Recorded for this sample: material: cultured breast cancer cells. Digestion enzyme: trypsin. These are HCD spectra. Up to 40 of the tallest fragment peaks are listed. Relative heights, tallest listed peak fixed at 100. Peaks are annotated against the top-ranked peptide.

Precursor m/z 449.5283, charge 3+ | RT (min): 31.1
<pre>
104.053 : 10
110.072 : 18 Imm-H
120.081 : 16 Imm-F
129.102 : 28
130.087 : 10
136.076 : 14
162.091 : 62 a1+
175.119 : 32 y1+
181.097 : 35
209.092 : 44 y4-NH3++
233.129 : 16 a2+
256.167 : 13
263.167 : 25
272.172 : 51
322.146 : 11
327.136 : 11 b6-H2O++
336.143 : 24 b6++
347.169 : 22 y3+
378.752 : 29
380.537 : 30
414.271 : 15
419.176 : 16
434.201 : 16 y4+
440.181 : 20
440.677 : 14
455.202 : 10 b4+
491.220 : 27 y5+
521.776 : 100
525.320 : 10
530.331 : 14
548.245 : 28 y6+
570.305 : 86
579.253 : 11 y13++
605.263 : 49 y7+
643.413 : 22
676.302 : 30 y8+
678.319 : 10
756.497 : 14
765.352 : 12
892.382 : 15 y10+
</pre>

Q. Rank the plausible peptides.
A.
- (+42.01)-FAGHSEAGGGSGDR (prob. 99%)

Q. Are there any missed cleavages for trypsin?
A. No, none.